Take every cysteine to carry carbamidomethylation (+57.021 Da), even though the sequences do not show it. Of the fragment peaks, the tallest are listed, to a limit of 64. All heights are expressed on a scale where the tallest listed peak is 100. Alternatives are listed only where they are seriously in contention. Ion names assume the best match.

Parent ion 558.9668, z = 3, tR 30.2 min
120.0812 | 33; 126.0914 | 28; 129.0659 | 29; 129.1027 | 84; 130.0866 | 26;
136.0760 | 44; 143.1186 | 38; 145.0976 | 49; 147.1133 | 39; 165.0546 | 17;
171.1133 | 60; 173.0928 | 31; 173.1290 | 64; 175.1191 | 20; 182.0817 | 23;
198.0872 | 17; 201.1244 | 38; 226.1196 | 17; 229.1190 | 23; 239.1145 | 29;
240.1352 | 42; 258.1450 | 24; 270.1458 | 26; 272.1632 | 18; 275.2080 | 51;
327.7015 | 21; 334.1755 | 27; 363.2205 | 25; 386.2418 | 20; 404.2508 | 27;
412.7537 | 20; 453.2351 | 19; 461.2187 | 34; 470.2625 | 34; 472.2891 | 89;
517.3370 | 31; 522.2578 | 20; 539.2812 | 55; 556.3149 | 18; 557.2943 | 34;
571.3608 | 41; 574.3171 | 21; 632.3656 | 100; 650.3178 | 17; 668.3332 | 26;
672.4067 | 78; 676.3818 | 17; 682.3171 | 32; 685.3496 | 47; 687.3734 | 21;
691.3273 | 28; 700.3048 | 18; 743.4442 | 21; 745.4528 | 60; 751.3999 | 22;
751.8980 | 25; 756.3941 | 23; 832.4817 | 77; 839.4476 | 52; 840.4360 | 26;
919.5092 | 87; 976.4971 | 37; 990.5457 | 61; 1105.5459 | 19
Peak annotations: 147.1133 y1 +K | 275.2080 y2 +K | 404.2508 y3 +E | 517.3370 y4 +I | 632.3656 y5 +D | 745.4528 y6 +L | 832.4817 y7 +S | 919.5092 y8 +S | 990.5457 y9 +A | 171.1133 b1 +[Acetyl]-K | 470.2625 b4 +LDA | 557.2943 b5 +S | 685.3496 b6 +Q | 756.3941 b7 +A | 129.1027 y1-H2O | 130.0866 y1-NH3 | 386.2418 y3-H2O | 453.2351 b4-NH3 | 539.2812 b5-H2O | 270.1458 b5-H2O++ | 668.3332 b6-NH3 | 334.1755 b6-H2O++ | 143.1186 a1 | 173.1290 internal-SL-CO | 201.1244 internal-SL | 229.1190 internal-LD | 240.1352 internal-EK-H2O | 258.1450 internal-EK
Ranked matches:
1. [Acetyl]-KLDASQASSLDIEKK (strong)
PTMs: acetylation on the N-terminus; Molecular formula: C71H123N19O27; Calculated monoisotopic mass: 1673.8836 Da; Precursor mass error: -3.0 ppm; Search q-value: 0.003; Protein: Transaldolase (FUG_LOCUS55326, A0A4E9E673); Location: 353-367

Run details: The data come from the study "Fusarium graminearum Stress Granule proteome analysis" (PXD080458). Origin (species): Fusarium graminearum. Sample conditions: extract: stress granule-enriched fraction. Cleaved with trypsin. Data were collected on Q Exactive.